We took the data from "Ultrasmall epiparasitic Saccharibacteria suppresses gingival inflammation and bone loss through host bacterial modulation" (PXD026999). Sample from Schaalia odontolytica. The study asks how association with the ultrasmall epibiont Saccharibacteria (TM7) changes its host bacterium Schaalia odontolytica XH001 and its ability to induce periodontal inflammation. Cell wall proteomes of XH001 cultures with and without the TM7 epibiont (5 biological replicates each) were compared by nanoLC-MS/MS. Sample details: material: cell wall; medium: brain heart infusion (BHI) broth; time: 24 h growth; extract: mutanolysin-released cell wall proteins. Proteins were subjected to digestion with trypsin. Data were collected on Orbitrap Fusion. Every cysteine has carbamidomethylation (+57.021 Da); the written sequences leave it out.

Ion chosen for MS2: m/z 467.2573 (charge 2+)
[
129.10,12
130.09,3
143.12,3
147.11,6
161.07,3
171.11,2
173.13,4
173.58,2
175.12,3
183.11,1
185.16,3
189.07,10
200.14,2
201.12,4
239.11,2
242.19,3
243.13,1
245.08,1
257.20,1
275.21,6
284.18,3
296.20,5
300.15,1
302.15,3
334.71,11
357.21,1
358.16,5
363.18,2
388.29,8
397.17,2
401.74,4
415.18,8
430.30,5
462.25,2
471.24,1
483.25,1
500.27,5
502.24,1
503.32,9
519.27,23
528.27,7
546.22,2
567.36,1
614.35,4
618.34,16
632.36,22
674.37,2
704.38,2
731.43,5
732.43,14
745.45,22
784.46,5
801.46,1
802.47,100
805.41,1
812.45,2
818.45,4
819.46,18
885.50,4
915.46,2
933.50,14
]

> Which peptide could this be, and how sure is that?
MGLEDLKK (99%)

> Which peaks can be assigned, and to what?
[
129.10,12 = y(1)-H2O
130.09,3 = y(1)-NH3
143.12,3 = int. GL-CO
147.11,6 = y(1)
161.07,3 = a(2)
171.11,2 = int. GL
173.13,4 = unknown
173.58,2 = unknown
175.12,3 = unknown
183.11,1 = unknown
185.16,3 = unknown
189.07,10 = b(2)
200.14,2 = unknown
201.12,4 = unknown
239.11,2 = unknown
242.19,3 = int. LK
243.13,1 = int. LE
245.08,1 = int. ED
257.20,1 = y(2)-H2O
275.21,6 = y(2)
284.18,3 = unknown
296.20,5 = unknown
300.15,1 = int. GLE
302.15,3 = b(3)
334.71,11 = unknown
357.21,1 = int. DLK
358.16,5 = int. LED
363.18,2 = unknown
388.29,8 = y(3)
397.17,2 = unknown
401.74,4 = y(7)²⁺
415.18,8 = int. GLED
430.30,5 = unknown
462.25,2 = unknown
471.24,1 = int. LEDL
483.25,1 = unknown
500.27,5 = unknown
502.24,1 = unknown
503.32,9 = y(4)
519.27,23 = unknown
528.27,7 = unknown
546.22,2 = b(5)
567.36,1 = unknown
614.35,4 = y(5)-H2O
618.34,16 = unknown
632.36,22 = y(5)
674.37,2 = unknown
704.38,2 = unknown
731.43,5 = unknown
732.43,14 = unknown
745.45,22 = y(6)
784.46,5 = y(7)-H2O
801.46,1 = unknown
802.47,100 = y(7)
805.41,1 = unknown
812.45,2 = unknown
818.45,4 = unknown
819.46,18 = unknown
885.50,4 = unknown
915.46,2 = unknown
933.50,14 = p
]

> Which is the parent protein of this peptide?
Late embryogenesis abundant protein (APY09_02980, A0A0V8RZ52), residues 1 to 8; the same sequence is also encoded elsewhere (other genes: 1).

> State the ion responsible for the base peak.
The m/z 802.47 peak is y(7), meaning the last 7 residues (GLEDLKK), charge 1+.